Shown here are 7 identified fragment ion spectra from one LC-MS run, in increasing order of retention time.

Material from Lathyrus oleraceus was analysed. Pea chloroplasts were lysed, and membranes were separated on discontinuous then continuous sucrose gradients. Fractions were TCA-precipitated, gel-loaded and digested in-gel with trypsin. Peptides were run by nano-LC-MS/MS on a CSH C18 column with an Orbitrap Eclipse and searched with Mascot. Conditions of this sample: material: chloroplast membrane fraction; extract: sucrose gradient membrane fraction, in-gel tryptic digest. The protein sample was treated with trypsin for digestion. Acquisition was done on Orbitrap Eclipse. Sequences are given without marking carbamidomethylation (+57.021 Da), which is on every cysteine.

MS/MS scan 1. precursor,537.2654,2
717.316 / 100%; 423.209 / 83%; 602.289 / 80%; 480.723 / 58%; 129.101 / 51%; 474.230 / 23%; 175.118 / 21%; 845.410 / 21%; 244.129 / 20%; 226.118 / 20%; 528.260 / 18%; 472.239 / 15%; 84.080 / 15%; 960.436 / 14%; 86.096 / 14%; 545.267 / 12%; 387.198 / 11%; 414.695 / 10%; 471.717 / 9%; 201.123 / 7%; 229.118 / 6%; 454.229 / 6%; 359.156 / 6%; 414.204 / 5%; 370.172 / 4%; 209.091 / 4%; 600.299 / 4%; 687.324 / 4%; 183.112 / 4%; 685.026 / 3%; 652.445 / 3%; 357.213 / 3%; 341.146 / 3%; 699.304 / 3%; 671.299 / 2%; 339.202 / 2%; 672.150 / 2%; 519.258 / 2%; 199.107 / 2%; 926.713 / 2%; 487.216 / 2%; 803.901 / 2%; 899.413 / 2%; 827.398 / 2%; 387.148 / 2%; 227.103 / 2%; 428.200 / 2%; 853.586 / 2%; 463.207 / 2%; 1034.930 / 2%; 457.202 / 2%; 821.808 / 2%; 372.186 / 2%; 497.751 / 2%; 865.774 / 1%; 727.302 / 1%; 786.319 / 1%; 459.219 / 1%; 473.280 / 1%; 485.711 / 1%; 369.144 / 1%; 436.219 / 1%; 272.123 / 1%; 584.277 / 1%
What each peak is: 84.080 = imm. K-17 | 86.096 = imm. L/I | 175.118 = y1 | 201.123 = a2 | 229.118 = b2 | 244.129 = int. DK | 339.202 = b3-18 | 357.213 = b3 | 359.156 = int. DKD | 370.172 = y3-17 | 372.186 = int. KDGA | 387.198 = y3 | 414.204 = y8-18^2+ | 414.695 = y8-17^2+ | 423.209 = y8^2+ | 454.229 = b4-18 | 457.202 = y4-17 | 471.717 = y9-18^2+ | 472.239 = b4 | 474.230 = y4 | 480.723 = y9^2+ | 528.260 = precursor-18^2+ | 545.267 = y5 | 584.277 = y6-18 | 600.299 = b6 | 602.289 = y6 | 687.324 = b7 | 699.304 = y7-18 | 717.316 = y7 | 827.398 = y8-18 | 845.410 = y8 | 899.413 = b9 | 960.436 = y9
Putative peptide: IDKDGASPDR, probability 0.99
Elemental formula: C43H72N14O18; Calculated monoisotopic mass: 1072.5149 Da; Mass error: +1.3 ppm; Share of listed intensity explained: 82%; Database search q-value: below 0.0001; From protein: Translation initiation factor IF-2, chloroplastic (KIW84_010146, A0A9D4YJ53); Residues: 610-619

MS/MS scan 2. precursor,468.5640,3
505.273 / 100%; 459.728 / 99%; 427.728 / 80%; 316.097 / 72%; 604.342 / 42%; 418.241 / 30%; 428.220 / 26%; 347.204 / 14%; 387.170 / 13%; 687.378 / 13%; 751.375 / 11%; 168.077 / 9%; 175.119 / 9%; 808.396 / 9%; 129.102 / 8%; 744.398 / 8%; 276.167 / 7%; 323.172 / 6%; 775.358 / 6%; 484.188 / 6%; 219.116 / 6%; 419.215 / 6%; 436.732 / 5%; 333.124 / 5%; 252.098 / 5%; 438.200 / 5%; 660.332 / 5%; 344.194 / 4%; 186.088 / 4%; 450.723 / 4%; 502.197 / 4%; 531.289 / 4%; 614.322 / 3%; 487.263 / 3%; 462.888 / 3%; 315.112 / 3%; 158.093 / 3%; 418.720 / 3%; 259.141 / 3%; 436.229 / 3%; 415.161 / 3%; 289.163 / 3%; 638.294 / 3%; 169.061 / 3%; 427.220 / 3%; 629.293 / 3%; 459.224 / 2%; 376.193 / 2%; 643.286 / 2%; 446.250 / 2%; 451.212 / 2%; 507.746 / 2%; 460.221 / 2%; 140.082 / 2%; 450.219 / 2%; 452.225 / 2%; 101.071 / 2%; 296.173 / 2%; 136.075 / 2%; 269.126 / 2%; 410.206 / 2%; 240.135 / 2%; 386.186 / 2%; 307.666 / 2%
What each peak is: 101.071 = imm. Q | 158.093 = y1-17 | 175.119 = y1 | 240.135 = b2-18 | 289.163 = y2 | 462.888 = precursor-17^3+ | 507.746 = y8-17^2+ | 531.289 = y4 | 629.293 = y10-18^2+ | 638.294 = y10^2+ | 660.332 = y5 | 775.358 = y6
Putative peptide: KEDQKDEIENR, probability 0.90
Elemental formula: C56H94N18O24; Calculated monoisotopic mass: 1402.6688 Da; Mass error: +0.9 ppm; Share of listed intensity explained: 6%; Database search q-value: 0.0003
Likely also present: QGM[+15.9949]VSAATR (2+, m/z 468.73): 186.088 = b2 | 276.167 = y2 | 333.124 = b3 | 347.204 = y3 | 418.241 = y4 | 505.273 = y5 | 604.342 = y6 | 751.375 = y7 | 808.396 = y8

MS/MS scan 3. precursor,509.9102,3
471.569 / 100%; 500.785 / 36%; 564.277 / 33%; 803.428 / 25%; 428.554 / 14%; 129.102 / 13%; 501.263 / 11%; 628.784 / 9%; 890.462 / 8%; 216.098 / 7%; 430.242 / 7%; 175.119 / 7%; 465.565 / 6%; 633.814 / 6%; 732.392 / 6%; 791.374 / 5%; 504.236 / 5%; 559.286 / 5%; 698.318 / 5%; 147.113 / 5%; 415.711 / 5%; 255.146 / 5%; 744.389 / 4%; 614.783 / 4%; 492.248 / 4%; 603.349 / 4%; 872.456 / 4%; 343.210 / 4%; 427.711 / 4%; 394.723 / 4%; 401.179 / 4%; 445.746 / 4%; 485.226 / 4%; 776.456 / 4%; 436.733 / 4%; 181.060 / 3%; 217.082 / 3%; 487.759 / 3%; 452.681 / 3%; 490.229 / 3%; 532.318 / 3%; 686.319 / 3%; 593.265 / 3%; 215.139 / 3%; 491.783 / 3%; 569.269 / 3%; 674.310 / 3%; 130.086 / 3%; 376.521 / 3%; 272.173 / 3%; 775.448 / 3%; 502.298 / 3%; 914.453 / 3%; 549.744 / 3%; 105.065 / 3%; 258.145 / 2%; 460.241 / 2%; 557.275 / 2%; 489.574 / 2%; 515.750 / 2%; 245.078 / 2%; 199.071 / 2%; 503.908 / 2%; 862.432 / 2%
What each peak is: 175.119 = y1 | 217.082 = a2 | 245.078 = b2 | 255.146 = y2-17 | 272.173 = y2 | 343.210 = y3 | 376.521 = y10^3+ | 401.179 = b3 | 415.711 = y7^2+ | 427.711 = b7^2+ | 428.554 = y11^3+ | 430.242 = y4 | 471.569 = y12^3+ | 485.226 = b8^2+ | 503.908 = precursor-18^3+ | 504.236 = precursor-17^3+ | 515.750 = y9^2+ | 549.744 = b9^2+ | 559.286 = y5 | 564.277 = y10^2+ | 569.269 = b5 | 593.265 = b10^2+ | 628.784 = b11^2+ | 633.814 = y11-17^2+ | 674.310 = y6 | 698.318 = b6
Putative peptide: DERPAERDESAPR, probability 0.99
Elemental formula: C60H98N22O25; Calculated monoisotopic mass: 1526.7073 Da; Mass error: +0.9 ppm; Share of listed intensity explained: 53%; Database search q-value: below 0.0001; From protein: TRAFD1/XAF1 zinc finger domain-containing protein (KIW84_050587, A0A9D5ACM7); Residues: 149-161

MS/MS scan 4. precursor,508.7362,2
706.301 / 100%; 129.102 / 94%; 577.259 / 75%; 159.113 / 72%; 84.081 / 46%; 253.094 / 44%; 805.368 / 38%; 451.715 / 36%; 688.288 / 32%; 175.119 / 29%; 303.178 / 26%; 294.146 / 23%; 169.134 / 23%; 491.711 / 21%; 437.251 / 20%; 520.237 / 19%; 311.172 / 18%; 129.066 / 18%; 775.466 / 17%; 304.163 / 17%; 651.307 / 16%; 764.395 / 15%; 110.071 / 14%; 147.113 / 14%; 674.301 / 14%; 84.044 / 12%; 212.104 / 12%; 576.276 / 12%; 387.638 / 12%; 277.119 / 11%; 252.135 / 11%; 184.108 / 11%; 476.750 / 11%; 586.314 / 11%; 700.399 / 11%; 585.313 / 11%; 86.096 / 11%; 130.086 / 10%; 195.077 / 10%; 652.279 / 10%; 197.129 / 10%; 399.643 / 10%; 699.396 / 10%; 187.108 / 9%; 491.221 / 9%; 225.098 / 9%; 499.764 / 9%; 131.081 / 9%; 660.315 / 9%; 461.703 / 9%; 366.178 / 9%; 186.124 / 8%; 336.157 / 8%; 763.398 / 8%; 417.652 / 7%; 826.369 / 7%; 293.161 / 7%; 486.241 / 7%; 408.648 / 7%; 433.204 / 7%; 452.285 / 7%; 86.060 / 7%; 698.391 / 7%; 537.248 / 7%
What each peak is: 84.044 = imm. E-18 | 175.119 = y1 | 184.108 = a2 | 195.077 = b2-17 | 212.104 = b2 | 293.161 = b3-18 | 294.146 = b3-17 | 304.163 = y2 | 311.172 = b3 | 433.204 = y3 | 451.715 = y8^2+ | 520.237 = y4 | 577.259 = y5 | 688.288 = y6-18 | 706.301 = y6 | 805.368 = y7
Putative peptide: NPVEGSEER, probability 0.99
Elemental formula: C40H65N13O18; Calculated monoisotopic mass: 1015.4571 Da; Mass error: +0.8 ppm; Share of listed intensity explained: 37%; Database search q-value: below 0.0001; From protein: glucose-6-phosphate 1-epimerase (KIW84_024598, A0A9D4YKK9); Residues: 219-227

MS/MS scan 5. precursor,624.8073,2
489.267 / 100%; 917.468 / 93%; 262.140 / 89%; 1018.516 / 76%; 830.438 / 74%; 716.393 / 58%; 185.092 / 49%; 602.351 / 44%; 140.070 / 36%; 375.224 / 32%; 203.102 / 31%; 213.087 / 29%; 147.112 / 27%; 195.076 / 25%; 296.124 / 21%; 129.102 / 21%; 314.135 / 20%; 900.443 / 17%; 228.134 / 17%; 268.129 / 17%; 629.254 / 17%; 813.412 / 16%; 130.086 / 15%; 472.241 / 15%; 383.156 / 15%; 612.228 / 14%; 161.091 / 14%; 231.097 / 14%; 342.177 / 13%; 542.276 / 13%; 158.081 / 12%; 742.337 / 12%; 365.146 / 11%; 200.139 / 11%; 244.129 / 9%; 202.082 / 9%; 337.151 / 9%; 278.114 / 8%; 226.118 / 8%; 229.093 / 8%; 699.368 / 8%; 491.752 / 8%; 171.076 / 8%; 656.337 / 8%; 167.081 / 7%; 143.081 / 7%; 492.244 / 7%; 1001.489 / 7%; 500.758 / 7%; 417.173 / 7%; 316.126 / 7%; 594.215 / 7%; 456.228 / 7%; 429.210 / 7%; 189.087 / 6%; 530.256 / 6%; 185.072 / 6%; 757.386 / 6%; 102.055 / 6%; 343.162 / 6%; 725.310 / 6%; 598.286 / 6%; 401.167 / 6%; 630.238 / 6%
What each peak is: 102.055 = a1 | 129.102 = y1-18 | 130.086 = y1-17 | 147.112 = y1 | 161.091 = int. TS-28 | 171.076 = int. TS-18 | 189.087 = int. TS | 200.139 = int. NI-28 | 202.082 = int. SN | 203.102 = a2 | 213.087 = b2-18 | 228.134 = int. NI | 229.093 = int. NN | 231.097 = b2 | 244.129 = y2-18 | 262.140 = y2 | 314.135 = b3-18 | 316.126 = int. SNN | 342.177 = int. NNI | 343.162 = int. NID | 375.224 = y3 | 401.167 = b4-18 | 417.173 = int. TSNN | 429.210 = int. SNNI | 472.241 = y4-17 | 489.267 = y4 | 500.758 = y9-18^2+ | 602.351 = y5 | 629.254 = b6-18 | 630.238 = b6-17 | 699.368 = y6-17 | 716.393 = y6 | 742.337 = b7-18 | 813.412 = y7-17 | 830.438 = y7 | 900.443 = y8-17 | 917.468 = y8 | 1001.489 = y9-17 | 1018.516 = y9
Putative peptide: ETTSNNINIDK, probability 0.99
Elemental formula: C50H85N15O22; Calculated monoisotopic mass: 1247.5994 Da; Mass error: +0.6 ppm; Share of listed intensity explained: 75%; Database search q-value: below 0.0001

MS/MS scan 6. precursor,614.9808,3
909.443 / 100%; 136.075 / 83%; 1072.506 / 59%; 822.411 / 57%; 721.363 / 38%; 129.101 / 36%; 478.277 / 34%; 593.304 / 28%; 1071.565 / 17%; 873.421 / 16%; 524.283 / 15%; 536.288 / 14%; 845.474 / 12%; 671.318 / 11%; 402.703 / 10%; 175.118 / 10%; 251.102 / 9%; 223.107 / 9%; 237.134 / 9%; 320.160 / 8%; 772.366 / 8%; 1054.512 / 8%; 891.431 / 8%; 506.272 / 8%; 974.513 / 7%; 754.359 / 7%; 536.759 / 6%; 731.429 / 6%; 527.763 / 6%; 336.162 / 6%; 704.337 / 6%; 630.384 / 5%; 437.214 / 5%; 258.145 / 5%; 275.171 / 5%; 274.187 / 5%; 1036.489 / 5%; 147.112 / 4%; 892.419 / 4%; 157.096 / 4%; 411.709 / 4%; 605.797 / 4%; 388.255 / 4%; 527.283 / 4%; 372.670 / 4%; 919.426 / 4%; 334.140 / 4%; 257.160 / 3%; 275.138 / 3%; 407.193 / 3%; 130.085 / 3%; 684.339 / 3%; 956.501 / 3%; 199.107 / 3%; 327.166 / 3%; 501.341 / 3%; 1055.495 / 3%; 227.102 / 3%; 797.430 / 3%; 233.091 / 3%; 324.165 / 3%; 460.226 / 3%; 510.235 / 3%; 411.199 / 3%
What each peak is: 129.101 = y1-18 | 130.085 = y1-17 | 147.112 = y1 | 237.134 = b2 | 257.160 = y2-18 | 258.145 = y2-17 | 275.171 = y2 | 324.165 = b3 | 336.162 = b6^2+ | 388.255 = y3 | 411.199 = b4 | 501.341 = y4 | 506.272 = b5-18 | 524.283 = b5 | 527.283 = y9-18^2+ | 536.288 = y9^2+ | 630.384 = y5 | 671.318 = b6 | 731.429 = y6 | 754.359 = b7-18 | 772.366 = b7 | 845.474 = y7 | 956.501 = y8-18 | 974.513 = y8 | 1071.565 = y9
Putative peptide: VHSSIM[+15.9949]TPENTELIQK, probability 0.99
Elemental formula: C78H131N21O28S; Calculated monoisotopic mass: 1841.9193 Da; Mass error: +0.7 ppm; Share of listed intensity explained: 26%; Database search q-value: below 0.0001; From protein: Protein TRIGALACTOSYLDIACYLGLYCEROL 2 (KIW84_020685, A0A9D5B2Y1); Residues: 324-339
Likely also present: GVYSTQDGFVR (2+, m/z 614.80): 157.096 = b2 | 175.118 = y1 | 274.187 = y2 | 320.160 = b3 | 407.193 = b4 | 478.277 = y4 | 593.304 = y5 | 721.363 = y6 | 822.411 = y7 | 909.443 = y8 | 1072.506 = y9

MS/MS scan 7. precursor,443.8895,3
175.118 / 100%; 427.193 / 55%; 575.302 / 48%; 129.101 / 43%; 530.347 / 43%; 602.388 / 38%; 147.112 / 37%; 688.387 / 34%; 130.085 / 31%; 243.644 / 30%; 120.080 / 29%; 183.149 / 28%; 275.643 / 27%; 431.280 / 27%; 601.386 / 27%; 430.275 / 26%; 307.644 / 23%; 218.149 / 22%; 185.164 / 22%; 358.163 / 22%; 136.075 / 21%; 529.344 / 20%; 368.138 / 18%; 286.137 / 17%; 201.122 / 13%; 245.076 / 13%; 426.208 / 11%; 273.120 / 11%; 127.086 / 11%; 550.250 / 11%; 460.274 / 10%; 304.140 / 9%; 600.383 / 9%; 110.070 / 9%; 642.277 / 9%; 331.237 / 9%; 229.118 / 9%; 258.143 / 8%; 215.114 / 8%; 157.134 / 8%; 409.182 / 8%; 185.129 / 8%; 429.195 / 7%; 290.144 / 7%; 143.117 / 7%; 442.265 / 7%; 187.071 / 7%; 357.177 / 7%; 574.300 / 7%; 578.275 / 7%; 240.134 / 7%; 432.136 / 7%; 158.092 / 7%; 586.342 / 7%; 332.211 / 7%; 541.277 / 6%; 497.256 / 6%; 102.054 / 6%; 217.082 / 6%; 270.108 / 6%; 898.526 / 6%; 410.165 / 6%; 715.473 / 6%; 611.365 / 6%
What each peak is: 102.054 = imm. E | 110.070 = imm. H | 129.101 = y1-18 | 130.085 = y1-17 | 147.112 = y1 | 201.122 = y2-17 | 218.149 = y2 | 331.237 = y3 | 358.163 = int. IDE | 368.138 = b3-64 | 429.195 = int. DELA | 432.136 = b3 | 442.265 = y4-18 | 460.274 = y4 | 575.302 = y5 | 578.275 = b5-64 | 642.277 = b5 | 688.387 = y6 | 898.526 = y8
Putative peptide: M[+15.9949]M[+15.9949]HPIIDELAK, probability 0.99
Elemental formula: C57H96N14O18S2; Calculated monoisotopic mass: 1328.6468 Da; Mass error: -0.1 ppm; Share of listed intensity explained: 31%; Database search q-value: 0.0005
Likely also present: GDLAVVVGR (2+, m/z 443.26): 175.118 = y1 | 286.137 = b3 | 357.177 = b4 | 430.275 = y4 | 529.344 = y5 | 600.383 = y6